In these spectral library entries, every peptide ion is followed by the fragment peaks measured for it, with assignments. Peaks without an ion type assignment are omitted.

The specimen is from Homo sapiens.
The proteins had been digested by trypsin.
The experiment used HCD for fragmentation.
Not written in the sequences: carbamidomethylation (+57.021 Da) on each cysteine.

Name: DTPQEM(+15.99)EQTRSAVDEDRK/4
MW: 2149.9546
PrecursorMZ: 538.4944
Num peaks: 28
101.071 9 imm Q
102.055 16 imm E
129.102 31 y1-H2O+
130.086 19 y1-NH3+
147.113 25 y1+
152.111 22 y2++
189.087 86 a2+
217.082 36 b2+
265.140 16 y4-H2O++
274.145 10 y4++
303.214 18 y2+
331.658 11 y5++
355.161 10 int PQE
418.241 16 y3+
484.477 69 y16++++
484.728 75 y16++++ iso1
529.271 10 y4-H2O+
547.283 24 y4+
645.634 100 y16+++
652.830 9 y11++
653.332 14 y11++ iso1
662.310 40 y5+
717.354 18 y12++
758.874 13 y13-CH4SO++
761.375 10 y6+
790.878 11 y13++
823.390 21 y14-CH4SO++
855.389 25 y14++
Confidence: 99%

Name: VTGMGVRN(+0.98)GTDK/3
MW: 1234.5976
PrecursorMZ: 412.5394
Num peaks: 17
104.053 26 imm M
129.102 86 y1-H2O+
130.086 63 y1-NH3+
147.113 100 y1+
173.128 59 a2+
183.113 8 b2-H2O+
201.123 27 b2+
262.139 17 y2+
420.209 23 y4+
424.216 17 y8++
489.736 16 y9++
509.242 9 y10-H2O++
518.247 67 y10++
535.234 8 y5+
559.766 13 y11-H2O++
568.771 71 y11++
847.422 17 y8+
Confidence: 99%

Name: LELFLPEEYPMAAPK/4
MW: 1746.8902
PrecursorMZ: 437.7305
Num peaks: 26
102.055 5 imm E
104.053 5 imm M
120.081 30 imm F
129.103 28 y1-H2O+
130.086 8 y1-NH3+
136.076 71 imm Y
147.112 25 y1+
215.139 19 a2+
226.155 16 y2-H2O+
243.134 74 b2+
244.166 100 y2+
300.137 6 int PMA
307.670 14 y6++
315.202 15 y3+
356.147 30 int PEE
356.218 50 b3+
371.174 5 int PMAA
386.240 30 y4+
390.202 10 int ELF
475.288 4 a4+
503.285 16 b4+
517.277 9 y5+
519.205 27 int PEEY
614.329 20 y6+
777.391 5 y7+
906.428 5 y8+
Confidence: 99%

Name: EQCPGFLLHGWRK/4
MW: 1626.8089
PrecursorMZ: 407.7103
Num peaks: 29
120.081 100 imm F
129.102 22 y1-H2O+
130.086 6 y1-NH3+
133.043 36 imm C(cam)
147.113 12 y1+
159.092 5 imm W
205.098 5 int GF
233.164 13 int FL-CO
240.097 22 b2-H2O+
251.150 9 int LH
258.109 12 b2+
261.160 14 int FL
315.112 12 int CPG
318.181 8 int GFL
342.190 69 y5++
364.236 6 int LLH
398.732 39 y6++
400.128 50 b3-H2O+
404.232 24 y10+++
418.139 45 b3+
455.275 53 y7++
528.809 56 y8++
546.315 48 y4+
554.204 5 b5-H2O+
557.320 37 y9++
572.213 7 b5+
605.846 10 y10++
683.373 37 y5+
796.458 16 y6+
Confidence: 99%